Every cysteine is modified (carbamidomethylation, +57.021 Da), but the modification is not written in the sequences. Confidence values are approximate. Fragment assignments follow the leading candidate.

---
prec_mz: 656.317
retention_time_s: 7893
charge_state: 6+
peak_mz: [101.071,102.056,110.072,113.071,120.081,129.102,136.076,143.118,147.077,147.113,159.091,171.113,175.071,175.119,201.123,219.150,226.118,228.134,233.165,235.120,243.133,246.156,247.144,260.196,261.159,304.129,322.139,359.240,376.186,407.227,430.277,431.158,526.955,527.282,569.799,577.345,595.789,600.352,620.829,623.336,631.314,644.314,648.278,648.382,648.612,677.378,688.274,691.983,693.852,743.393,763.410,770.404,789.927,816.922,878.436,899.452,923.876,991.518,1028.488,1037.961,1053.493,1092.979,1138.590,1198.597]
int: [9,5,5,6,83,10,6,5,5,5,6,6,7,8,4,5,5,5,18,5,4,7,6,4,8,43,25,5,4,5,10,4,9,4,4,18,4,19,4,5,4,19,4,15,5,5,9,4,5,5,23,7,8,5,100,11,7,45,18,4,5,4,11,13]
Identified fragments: 147.113 -> y1 +K | 260.196 -> y2 +L | 600.352 -> y5 +PGW | 1053.493 -> y9 | 595.789 -> y10++ +H | 644.314 -> y11++ +P | 693.852 -> y12++ +V | 743.393 -> y13++ +V | 816.922 -> y14++ +F | 691.983 -> b17+++ | 129.102 -> y1-H2O | 431.158 -> b4-NH3 | 923.876 -> b15-NH3++ | 1092.979 -> b18-NH3++ | 101.071 -> a1 | 376.186 -> int(FDI) | 102.056 -> E immonium | 110.072 -> H immonium | 120.081 -> F immonium | 136.076 -> Y immonium | 159.091 -> W immonium
Call: QGFDIKYEADEWDHEPLQVFVVPHSHNDPGWLK (prob. 90%)
Mods: none
Elemental formula: C182H254N46O53
Share of listed intensity explained: 30%
Bonds covered: 10 of 32
Taxon: Mus musculus
Order not shown by the fragments: Q1-L17, Q18-V19, S25-D28, P29-W31
Further peaks fit a co-eluting peptide: SSFIDDAFALAR (2+), giving 175.071 -> b2 | 175.119 -> y1 | 246.156 -> y2 | 322.139 -> b3 | 359.240 -> y3 | 430.277 -> y4 | 577.345 -> y5 | 648.382 -> y6 | 763.410 -> y7 | 878.436 -> y8 | 991.518 -> y9 | 1138.590 -> y10

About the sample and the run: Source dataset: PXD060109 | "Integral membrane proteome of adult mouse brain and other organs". Sample species: Mus musculus. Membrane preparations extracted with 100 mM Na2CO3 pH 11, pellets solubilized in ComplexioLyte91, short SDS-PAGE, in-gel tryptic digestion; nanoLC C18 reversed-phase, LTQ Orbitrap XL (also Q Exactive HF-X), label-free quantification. Digestion enzyme: trypsin.